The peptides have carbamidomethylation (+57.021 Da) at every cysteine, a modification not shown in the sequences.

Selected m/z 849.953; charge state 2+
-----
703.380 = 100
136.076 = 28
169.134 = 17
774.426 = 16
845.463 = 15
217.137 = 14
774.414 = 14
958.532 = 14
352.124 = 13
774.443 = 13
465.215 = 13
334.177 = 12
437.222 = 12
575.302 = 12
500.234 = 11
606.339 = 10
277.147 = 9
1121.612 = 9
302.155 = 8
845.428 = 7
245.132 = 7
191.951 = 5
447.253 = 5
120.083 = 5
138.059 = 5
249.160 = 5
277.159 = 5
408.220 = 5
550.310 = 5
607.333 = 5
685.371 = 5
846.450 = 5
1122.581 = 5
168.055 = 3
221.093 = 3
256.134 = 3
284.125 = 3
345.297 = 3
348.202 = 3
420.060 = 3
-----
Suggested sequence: LMGYLYLAAPPTGFGK (0.99)
Modified residues: none
Molecular formula: C82H123N17O20S
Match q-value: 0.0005
Neutral mass: 1697.891 Da
Order not shown by the fragments: L1-M2, P11-T12, G13-K16
Ions assigned: 408.22 -> y4; 606.34 -> y6; 703.38 -> y7; 774.41 -> y8; 845.46 -> y9; 958.53 -> y10; 1121.61 -> y11; 245.13 -> b2; 302.16 -> b3; 465.22 -> b4; 334.18 -> y3-NH3; 685.37 -> y7-H2O; 217.14 -> a2; 437.22 -> a4; 221.09 -> GY internal; 249.16 -> YL-CO internal; 256.13 -> PTG internal; 277.16 -> YL internal; 120.08 -> imm. F; 136.08 -> imm. Y; 607.33 -> y6 iso1

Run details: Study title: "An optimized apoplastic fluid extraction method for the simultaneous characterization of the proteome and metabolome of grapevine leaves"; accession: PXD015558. In terms of species, the sample is from Vitis vinifera. Digestion enzyme: trypsin. Analysis was carried out on TripleTOF 6600.